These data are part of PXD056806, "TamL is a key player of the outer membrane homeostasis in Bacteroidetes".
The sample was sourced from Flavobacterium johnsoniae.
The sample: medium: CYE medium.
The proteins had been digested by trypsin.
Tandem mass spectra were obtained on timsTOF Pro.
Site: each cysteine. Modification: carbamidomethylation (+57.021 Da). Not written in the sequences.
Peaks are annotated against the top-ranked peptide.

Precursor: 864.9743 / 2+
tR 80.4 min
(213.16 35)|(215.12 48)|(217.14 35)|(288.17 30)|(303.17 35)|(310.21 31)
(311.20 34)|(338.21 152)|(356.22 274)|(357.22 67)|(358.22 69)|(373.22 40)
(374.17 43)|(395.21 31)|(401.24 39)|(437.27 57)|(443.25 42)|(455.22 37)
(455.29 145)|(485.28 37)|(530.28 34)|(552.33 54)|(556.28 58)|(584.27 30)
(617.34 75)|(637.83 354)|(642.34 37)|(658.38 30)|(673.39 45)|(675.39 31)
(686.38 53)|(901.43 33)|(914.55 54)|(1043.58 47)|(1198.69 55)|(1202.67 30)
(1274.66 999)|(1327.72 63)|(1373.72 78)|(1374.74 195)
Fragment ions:
y6 673.39
y11 1274.66
y11++ 637.83
y12 +V 1373.72
b3 +EII 356.22
b4 +V 455.29
b5 +P 552.33
y3-NH3 357.22
y4-H2O 485.28
b3-H2O 338.21
b4-H2O 437.27
internal IV 213.16
internal IVP 310.21
internal PFE 374.17
Likeliest peptide: EIIVPFEIDLGENIK
Assignment confidence: very likely
Chemical formula: C80H129N17O25
Cleavages seen: 4 of 14
Neutral mass: 1727.934 Da
Order taken from the database: E1-I3, F6-D9, L10-K15